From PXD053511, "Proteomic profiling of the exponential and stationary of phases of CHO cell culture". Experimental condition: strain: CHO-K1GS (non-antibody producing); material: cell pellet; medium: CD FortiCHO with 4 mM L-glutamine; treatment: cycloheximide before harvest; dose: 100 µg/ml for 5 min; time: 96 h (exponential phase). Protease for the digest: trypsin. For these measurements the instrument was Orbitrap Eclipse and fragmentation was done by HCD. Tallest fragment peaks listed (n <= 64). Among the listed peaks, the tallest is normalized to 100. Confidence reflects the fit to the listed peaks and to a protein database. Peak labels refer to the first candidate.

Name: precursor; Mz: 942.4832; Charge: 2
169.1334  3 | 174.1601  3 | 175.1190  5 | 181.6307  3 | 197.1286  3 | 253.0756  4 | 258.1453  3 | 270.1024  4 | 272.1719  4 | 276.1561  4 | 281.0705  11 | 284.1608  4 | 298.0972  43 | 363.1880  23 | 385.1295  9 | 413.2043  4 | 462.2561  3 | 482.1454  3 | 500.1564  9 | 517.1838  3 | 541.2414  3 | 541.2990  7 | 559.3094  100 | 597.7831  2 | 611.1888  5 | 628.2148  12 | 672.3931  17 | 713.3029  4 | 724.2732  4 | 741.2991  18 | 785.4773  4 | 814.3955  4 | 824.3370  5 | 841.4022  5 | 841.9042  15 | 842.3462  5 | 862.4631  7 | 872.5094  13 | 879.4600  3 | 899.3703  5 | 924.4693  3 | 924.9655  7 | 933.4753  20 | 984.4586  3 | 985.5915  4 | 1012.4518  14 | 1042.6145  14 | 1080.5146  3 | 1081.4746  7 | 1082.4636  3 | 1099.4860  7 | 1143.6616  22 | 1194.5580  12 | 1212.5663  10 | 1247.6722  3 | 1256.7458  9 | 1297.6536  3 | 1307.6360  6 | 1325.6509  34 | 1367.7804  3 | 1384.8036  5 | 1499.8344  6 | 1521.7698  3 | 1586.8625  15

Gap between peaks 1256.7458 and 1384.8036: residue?
The spacing comes out at 128.0578. That corresponds to glutamine (Q), residue mass 128.0586.

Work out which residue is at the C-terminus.
K (lysine).

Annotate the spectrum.
y2 +EK 276.1561, y3 +S 363.1880, y4 +V 462.2561, y5 +P 559.3094, y6 +L 672.3931, y7 +L 785.4773, y8 +S 872.5094, y9 +L 985.5915, y10 +G 1042.6145, y11 +T 1143.6616, y12 +L 1256.7458, y13 +Q 1384.8036, y14 +D 1499.8344, y15 +S 1586.8625, y16++ +H 862.4631, b2 +C[+57.0215]H 298.0972, b3 +S 385.1295, b4 +D 500.1564, b5 +Q 628.2148, b6 +L 741.2991, b7 +T 842.3462, b8 +G 899.3703, b9 +L 1012.4518, b10 +S 1099.4860, b11 +L 1212.5663, b12 +L 1325.6509, b14 +PV 1521.7698, y2-H2O 258.1453, y5-H2O 541.2990, y13-NH3 1367.7804, b4-H2O 482.1454, b5-NH3 611.1888, b6-NH3 724.2732, b7-H2O 824.3370, b10-H2O 1081.4746, b10-NH3 1082.4636, b10-H2O++ 541.2414, b11-H2O 1194.5580, b11-H2O++ 597.7831, b12-H2O 1307.6360, a2 270.1024, a6 713.3029, a9 984.4586, a12 1297.6536, precursor-H2O++ 933.4753, internal-PV-CO 169.1334, internal-PV 197.1286, internal-PVS 284.1608, internal-PVSE 413.2043

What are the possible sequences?
* C[+57.0215]HSDQLTGLSLLPVSEK, 0.99

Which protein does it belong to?
Plectin (LOC113834516, A0A8C2MMF7), residues 3344 to 3360; number of other genes with the same peptide: 1.